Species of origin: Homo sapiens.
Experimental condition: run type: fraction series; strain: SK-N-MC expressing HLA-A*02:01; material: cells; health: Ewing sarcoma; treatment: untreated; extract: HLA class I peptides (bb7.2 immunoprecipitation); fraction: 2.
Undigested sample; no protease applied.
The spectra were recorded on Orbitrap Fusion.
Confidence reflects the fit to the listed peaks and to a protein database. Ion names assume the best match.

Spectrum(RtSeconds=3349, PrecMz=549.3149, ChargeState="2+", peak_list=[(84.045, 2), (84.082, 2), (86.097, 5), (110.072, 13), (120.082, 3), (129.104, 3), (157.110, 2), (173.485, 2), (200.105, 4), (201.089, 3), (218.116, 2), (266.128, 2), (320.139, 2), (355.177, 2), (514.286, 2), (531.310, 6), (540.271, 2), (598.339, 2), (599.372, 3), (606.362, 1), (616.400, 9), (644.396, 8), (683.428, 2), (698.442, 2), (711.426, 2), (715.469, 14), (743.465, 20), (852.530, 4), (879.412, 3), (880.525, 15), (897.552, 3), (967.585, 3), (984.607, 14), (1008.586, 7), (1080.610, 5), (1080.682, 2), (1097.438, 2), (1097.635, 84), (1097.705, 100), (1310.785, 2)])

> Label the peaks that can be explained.
218.116 y2 +QA | 355.177 y3 +H | 531.310 b4 | 644.396 b5 +L | 743.465 b6 +V | 880.525 b7 +H | 1008.586 b8 +Q | 200.105 y2-H2O | 201.089 y2-NH3 | 514.286 b4-NH3 | 616.400 a5 | 715.469 a6 | 852.530 a7 | 1097.635 parent | 84.045 Q-NH3 immonium | 86.097 L/I immonium | 110.072 H immonium | 120.082 F immonium

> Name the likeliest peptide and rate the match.
RLFNLVHQA (very strong, 99%)

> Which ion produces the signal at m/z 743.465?
m/z 743.465 is labelled b6, which refers to the first 6 residues (RLFNLV), charge 1+.

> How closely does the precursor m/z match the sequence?
Error +1.0 ppm vs. calculated m/z 549.3144.

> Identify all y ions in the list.
y2 and y3.